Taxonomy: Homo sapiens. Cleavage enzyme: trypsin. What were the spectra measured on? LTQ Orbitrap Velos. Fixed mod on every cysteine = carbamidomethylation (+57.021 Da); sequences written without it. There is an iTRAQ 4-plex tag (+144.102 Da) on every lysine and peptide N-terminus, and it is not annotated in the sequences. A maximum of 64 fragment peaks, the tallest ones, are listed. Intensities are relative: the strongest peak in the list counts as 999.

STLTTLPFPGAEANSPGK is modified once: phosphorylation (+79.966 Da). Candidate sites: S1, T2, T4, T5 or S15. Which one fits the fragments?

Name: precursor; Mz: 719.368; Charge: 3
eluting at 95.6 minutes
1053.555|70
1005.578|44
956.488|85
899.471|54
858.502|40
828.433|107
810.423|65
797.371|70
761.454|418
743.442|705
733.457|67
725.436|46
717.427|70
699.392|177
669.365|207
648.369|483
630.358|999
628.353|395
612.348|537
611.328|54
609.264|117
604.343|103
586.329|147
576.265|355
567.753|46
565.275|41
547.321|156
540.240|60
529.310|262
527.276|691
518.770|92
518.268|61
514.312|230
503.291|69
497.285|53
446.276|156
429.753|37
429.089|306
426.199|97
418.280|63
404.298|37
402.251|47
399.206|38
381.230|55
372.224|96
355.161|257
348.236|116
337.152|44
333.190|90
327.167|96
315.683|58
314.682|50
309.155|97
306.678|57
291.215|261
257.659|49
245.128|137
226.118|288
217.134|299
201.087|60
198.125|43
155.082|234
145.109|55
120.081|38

The site is S15: STLTTLPFPGAEANS[Phospho]PGK. The modification must be on S15, not on T5, to fit y10²⁺ at 576.265, b5 at 648.369 and b6 at 761.454. The site that agrees with y10²⁺ at 576.265, b5 at 648.369 and b6 at 761.454 is S15 and not T4. S15 accounts for y10²⁺ at 576.265, b5 at 648.369 and b6 at 761.454, which T2 cannot do.

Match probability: 0.99
Explained peaks:
- 291.215: y1
- 348.236: y2
- 797.371: y6
- 576.265: y10²⁺
- 333.190: b2
- 446.276: b3
- 547.321: b4
- 648.369: b5
- 761.454: b6
- 858.502: b7
- 1005.578: b8
- 514.312: y4-H3PO4
- 257.659: y4-H3PO4²⁺
- 628.353: y5-H3PO4
- 314.682: y5-H3PO4²⁺
- 355.161: y5-NH3²⁺
- 699.392: y6-H3PO4
- 828.433: y7-H3PO4
- 899.471: y8-H3PO4
- 956.488: y9-H3PO4
- 1053.555: y10-H3PO4
- 527.276: y10-H3PO4²⁺
- 567.753: y10-NH3²⁺
- 529.310: b4-H2O
- 630.358: b5-H2O
- 743.442: b6-H2O
- 418.280: a3
- 733.457: a6
- 155.082: internal-PG
- 201.087: internal-AE
- 217.134: internal-PF-CO
- 226.118: internal-PGA
- 245.128: internal-PF
- 399.206: internal-PFPG
- 426.199: internal-PGAEA
- 540.240: internal-PGAEAN
- 120.081: Imm-F
- 145.109: intact tag